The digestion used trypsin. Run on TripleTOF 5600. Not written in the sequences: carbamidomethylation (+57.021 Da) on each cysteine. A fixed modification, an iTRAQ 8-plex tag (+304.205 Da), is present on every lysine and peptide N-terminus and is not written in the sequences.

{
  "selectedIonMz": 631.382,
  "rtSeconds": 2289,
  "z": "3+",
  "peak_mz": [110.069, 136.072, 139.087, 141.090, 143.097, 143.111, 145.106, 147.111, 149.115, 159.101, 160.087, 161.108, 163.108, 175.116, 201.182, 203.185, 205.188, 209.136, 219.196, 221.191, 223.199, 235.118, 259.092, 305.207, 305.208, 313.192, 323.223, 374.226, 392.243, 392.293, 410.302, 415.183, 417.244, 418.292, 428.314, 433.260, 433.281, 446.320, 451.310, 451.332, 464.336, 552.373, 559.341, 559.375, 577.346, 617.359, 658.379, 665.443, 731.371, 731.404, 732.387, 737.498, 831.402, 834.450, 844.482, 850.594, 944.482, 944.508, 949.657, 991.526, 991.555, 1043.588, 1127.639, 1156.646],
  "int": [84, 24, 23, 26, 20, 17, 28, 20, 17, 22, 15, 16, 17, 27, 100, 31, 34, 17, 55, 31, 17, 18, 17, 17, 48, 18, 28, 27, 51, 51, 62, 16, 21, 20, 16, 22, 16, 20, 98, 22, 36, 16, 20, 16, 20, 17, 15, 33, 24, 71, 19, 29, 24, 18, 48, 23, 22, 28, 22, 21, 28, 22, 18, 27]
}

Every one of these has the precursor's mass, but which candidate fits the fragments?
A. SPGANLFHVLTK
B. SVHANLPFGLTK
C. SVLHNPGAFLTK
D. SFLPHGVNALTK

Candidate A: SPGANLFHVLTK. For the b and y ions, the match counts are 8 for A, 4 for B, 4 for C and 5 for D.

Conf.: fairly confident, 90%
Fragment matches: 451.310: y1 | 552.373: y2 | 665.443: y3 | 392.243: b1 | 617.359: b4 | 731.404: b5 | 844.482: b6 | 991.555: b7 | 110.069: H immonium